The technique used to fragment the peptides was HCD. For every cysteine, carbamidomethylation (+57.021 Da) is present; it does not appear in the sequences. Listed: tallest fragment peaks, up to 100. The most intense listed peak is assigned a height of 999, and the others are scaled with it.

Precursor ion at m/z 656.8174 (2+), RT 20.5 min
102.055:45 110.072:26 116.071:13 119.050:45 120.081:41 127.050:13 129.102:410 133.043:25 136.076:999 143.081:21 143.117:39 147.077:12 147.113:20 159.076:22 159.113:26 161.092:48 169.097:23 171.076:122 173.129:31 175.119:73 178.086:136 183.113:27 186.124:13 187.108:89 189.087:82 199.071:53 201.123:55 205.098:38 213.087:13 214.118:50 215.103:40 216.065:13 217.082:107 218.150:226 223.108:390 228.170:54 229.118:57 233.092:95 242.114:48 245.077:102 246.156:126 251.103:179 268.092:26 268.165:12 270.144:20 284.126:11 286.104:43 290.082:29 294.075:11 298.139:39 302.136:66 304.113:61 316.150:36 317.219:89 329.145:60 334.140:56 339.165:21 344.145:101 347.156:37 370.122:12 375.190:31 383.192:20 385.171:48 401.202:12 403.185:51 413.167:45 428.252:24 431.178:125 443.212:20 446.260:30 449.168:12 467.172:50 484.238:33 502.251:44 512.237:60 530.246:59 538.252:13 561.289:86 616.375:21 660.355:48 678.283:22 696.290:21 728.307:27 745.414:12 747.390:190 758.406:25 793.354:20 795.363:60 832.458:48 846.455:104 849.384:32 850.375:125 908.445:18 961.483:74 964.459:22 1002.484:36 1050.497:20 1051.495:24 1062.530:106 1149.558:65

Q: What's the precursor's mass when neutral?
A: 1311.620 Da, obtained as 2 × (m/z − 1.00728).

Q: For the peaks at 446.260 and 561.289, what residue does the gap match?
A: For a gap of 115.029, the match is aspartate (D), with residue mass 115.027.

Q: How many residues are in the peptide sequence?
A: It has 12 residues.

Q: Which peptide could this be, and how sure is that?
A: YSTDVSVDEVKA (very strong)

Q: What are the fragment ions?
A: 136.076 is imm. Y; 223.108 is a2; 218.150 is y2; 747.390 is y7; 251.103 is b2; 431.178 is int SVDE; 171.076 is int ST-H2O; 217.082 is int TD; 1062.530 is y10; 846.455 is y8; 245.077 is int DE; 344.145 is int VDE; 233.092 is b2-H2O; 317.219 is y3; 187.108 is int VS; 561.289 is y5; 189.087 is int ST; 961.483 is y9; 302.136 is int DVS; 1149.558 is y11; 304.113 is int STD; 229.118 is int EV; 334.140 is b3-H2O; 201.123 is y2-NH3; 228.170 is int VK; 199.071 is int TD-H2O; 403.185 is int STDV; 467.172 is b4; 161.092 is int ST-CO; 660.355 is y6; 102.055 is imm. E; 286.104 is int STD-H2O; 215.103 is int DV; 298.139 is int TDV-H2O; 316.150 is int TDV; 446.260 is y4; 159.113 is int VS-CO; 428.252 is y4-H2O; 169.097 is int VS-H2O; 443.212 is int VDEV; 449.168 is b4-H2O; 401.202 is int DVSV; 284.126 is int DVS-H2O